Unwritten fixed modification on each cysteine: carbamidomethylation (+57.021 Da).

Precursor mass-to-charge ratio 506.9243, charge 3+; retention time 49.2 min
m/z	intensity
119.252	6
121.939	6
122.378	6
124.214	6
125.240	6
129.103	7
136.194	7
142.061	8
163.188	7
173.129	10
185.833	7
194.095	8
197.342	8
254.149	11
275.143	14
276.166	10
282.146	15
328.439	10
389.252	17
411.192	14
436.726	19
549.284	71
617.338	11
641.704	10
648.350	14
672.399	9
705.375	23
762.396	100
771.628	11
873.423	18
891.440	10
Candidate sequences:
#1 EGLESLQGGVCLTR | probable
PTMs: only the fixed ones
Mass error: +0.2 ppm
Explained intensity: 66%
Protein: Ephrin-B3 (EFNB3, Q15768)
Taxon: Homo sapiens
Precursor neutral mass: 1517.751 Da
Peak assignments:
119.252	6	?
121.939	6	?
122.378	6	?
124.214	6	?
125.240	6	?
129.103	7	?
136.194	7	?
142.061	8	?
163.188	7	?
173.129	10	?
185.833	7	?
194.095	8	?
197.342	8	?
254.149	11	?
275.143	14	y4++
276.166	10	y2
282.146	15	b3-H2O
328.439	10	?
389.252	17	y3
411.192	14	b4-H2O
436.726	19	y8-H2O++
549.284	71	y4
617.338	11	?
641.704	10	?
648.350	14	y5
672.399	9	?
705.375	23	y6
762.396	100	y7
771.628	11	?
873.423	18	y8-NH3
891.440	10	?

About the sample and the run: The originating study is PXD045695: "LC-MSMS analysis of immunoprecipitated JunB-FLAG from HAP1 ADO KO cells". Source species: Homo sapiens. Sample conditions: strain: HAP1; material: cells; genotype: ADO knockout, transfected with JUNB-FLAG plasmid; health: chronic myelogenous leukemia derived cell line; treatment: non-targeting control siRNA; dose: 25 nM siRNA; medium: IMDM; extract: JUNB-FLAG immunoprecipitation (Flag-Trap), Arg-C digest. Instrument: Orbitrap Eclipse (fragmentation by HCD).